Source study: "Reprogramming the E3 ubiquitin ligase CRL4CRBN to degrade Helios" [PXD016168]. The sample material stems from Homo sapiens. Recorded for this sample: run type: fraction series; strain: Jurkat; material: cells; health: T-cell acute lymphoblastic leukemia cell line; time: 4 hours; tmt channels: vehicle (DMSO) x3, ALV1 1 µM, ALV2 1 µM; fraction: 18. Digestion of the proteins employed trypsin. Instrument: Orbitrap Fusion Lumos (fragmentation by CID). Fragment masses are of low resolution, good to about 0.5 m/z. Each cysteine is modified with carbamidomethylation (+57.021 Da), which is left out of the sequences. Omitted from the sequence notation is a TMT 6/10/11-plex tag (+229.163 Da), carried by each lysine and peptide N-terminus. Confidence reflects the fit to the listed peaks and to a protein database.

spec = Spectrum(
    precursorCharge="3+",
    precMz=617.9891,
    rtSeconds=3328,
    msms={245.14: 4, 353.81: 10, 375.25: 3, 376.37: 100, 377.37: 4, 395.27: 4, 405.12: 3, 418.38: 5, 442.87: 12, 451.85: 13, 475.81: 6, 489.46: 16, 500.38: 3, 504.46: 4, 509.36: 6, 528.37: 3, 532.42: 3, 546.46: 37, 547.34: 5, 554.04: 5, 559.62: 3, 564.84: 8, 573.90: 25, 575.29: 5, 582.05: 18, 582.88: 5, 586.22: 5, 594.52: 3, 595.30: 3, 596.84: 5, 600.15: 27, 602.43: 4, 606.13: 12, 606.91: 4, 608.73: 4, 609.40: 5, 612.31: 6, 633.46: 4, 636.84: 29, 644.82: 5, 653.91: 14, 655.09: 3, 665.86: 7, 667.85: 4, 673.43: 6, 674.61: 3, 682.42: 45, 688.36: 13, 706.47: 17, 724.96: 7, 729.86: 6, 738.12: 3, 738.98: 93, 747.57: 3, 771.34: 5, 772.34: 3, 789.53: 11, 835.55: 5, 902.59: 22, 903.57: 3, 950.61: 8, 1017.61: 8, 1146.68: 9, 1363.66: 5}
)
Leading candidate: SQGGETLDECGLK (0.99)
PTMs: only the fixed ones
Cleavages seen: 8 of 12
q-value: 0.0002
From protein: DmX-like protein 1 (DMXL1, Q9Y485)
Species: Homo sapiens
Neutral mass: 1850.945 Da
Fragment assignments: y4^2+ 353.81; y1 376.37; y1 isotope 377.37; b6^2+ 395.27; y5^2+ 418.38; b7-18^2+ 442.87; b7^2+ 451.85; y6^2+ 475.81; y2 489.46; b8-18^2+ 500.38; b8^2+ 509.36; y7^2+ 532.42; y3 546.46; y3 isotope 547.34; b9-18^2+ 564.84; b9^2+ or y8-18^2+ 573.90; b10^2+ 653.91; b11-18^2+ 673.43; b11^2+ 682.42; b5 688.36; y4 706.47; b12^2+ 738.98; b6 789.53; y5 835.55; b7 902.59; b7 isotope 903.57; y6 950.61; b8 1017.61; b9 1146.68; b11 1363.66